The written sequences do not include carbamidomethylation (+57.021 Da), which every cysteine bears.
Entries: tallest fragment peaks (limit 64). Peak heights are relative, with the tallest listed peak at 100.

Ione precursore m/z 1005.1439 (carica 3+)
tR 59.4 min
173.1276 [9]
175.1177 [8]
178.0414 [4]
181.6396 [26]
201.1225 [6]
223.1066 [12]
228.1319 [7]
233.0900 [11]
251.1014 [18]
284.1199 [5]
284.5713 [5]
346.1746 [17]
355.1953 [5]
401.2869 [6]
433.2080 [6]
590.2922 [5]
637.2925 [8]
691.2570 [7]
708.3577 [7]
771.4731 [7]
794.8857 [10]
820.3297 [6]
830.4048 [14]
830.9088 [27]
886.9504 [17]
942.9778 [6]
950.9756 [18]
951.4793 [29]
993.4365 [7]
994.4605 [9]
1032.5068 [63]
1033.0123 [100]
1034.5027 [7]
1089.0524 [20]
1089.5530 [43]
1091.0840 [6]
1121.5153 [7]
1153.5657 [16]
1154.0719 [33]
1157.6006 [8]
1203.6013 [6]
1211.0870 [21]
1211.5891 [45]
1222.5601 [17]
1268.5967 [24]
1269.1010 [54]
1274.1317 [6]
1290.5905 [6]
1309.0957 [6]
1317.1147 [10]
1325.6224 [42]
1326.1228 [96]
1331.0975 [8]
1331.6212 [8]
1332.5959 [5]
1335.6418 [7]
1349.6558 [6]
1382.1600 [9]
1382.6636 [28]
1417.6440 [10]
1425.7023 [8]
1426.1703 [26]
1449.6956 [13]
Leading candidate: YSLNDDEIYQLACRDEQEQIELIR
Confidence: 99%
Mods: only the fixed ones | Formula: C128H201N35O47S | Calculated mass: 3012.4135 Da | Precursor mass error: -1.2 ppm | Share of listed intensity explained: 75% | Protein: Peptide-N(4)-(N-acetyl-beta-glucosaminyl)asparagine amidase (PNG1, Q02890) | Protein positions: 302-325 | Species: Saccharomyces cerevisiae | Residues whose order the peaks leave open: Y1-S2, C13-D15, Q17-E18, Q19-E21
Fragment matches:
| m/z | ion |
|---|---|
| 175.12 | y1 |
| 223.11 | a2 |
| 233.09 | b2-H2O |
| 251.10 | b2 |
| 346.17 | b3-H2O |
| 401.29 | y3 |
| 691.26 | b6-NH3 |
| 771.47 | y6 |
| 794.89 | y12++ |
| 830.40 | y13++ |
| 830.91 | y13++ iso1 |
| 886.95 | y14++ |
| 950.98 | y15++ |
| 951.48 | y15++ iso1 |
| 993.44 | b16++ |
| 1032.51 | y16++ |
| 1033.01 | y16++ iso1 |
| 1089.05 | y17++ |
| 1089.55 | y17++ iso1 |
| 1153.57 | y18++ |
| 1154.07 | y18++ iso1 |
| 1157.60 | y9 |
| 1211.09 | y19++ |
| 1211.59 | y19++ iso1 |
| 1268.60 | y20++ |
| 1269.10 | y20++ iso1 |
| 1317.11 | y21-NH3++ |
| 1325.62 | y21++ |
| 1326.12 | y21++ iso1 |
| 1382.16 | y22++ |
| 1382.66 | y22++ iso1 |

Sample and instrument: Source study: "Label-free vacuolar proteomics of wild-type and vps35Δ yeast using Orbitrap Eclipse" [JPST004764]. Taxonomy: Saccharomyces cerevisiae. The study asks which proteins, especially retromer cargoes, accumulate in the vacuole when the retromer subunit Vps35 is missing. Vacuoles were isolated from wild-type and vps35 deletion budding yeast grown to stationary phase and compared by label-free proteomics. The digesting enzyme was trypsin. Mass spectrometer: Orbitrap Eclipse. Fragmentation method: HCD.